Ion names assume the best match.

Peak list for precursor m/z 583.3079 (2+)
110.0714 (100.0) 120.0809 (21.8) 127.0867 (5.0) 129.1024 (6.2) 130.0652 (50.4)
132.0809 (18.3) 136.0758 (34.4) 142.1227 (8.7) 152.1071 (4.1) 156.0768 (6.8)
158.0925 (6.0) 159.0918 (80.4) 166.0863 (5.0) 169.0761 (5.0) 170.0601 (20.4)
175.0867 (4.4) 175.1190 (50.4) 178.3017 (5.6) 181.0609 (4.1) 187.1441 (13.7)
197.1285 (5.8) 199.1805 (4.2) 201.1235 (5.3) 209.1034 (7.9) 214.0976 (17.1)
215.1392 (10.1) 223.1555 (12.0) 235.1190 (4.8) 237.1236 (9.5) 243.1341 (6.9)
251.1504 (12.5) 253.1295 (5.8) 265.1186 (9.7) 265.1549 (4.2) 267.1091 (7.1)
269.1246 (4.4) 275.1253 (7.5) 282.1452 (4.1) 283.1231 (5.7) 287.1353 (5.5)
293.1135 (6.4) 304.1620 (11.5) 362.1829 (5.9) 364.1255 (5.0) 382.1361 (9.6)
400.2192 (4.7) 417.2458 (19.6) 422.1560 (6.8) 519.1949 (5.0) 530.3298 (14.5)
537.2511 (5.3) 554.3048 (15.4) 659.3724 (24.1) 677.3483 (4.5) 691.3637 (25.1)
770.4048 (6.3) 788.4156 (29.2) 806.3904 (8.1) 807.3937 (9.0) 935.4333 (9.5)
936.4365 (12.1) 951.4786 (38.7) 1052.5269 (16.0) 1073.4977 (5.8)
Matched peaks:
mz,ion
175.12,y1+
951.48,y7+
136.08,imm Y
788.42,y6+
659.37,y5+
417.25,y3+
1052.53,y8+
530.33,y4+
187.14,a2+
304.16,y2+
215.14,b2+
422.16,int(YEE)
770.40,y6-H2O+
158.09,y1-NH3+
197.13,b2-H2O+
287.14,y2-NH3+
400.22,y3-NH3+
Leading candidate: LTYEELLER
Assignment confidence: 99%
Modifications: none
Elemental formula: C52H84N12O18
Monoisotopic mass: 1164.6027 Da
Share of listed intensity explained: 33%
Backbone bonds with an ion: 8 of 8
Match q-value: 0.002
From protein: Inter-alpha-trypsin inhibitor heavy chain H3 (O3P69_003721, A0AAW0UCZ1)
Position in protein: 169-177
Organism: Scylla paramamosain
Measured neutral mass: 1164.601 Da

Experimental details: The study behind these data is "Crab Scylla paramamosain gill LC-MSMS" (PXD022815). In terms of species, the sample is from Scylla paramamosain. Digested with trypsin. MS/MS on Orbitrap Fusion Lumos, fragmentation by HCD.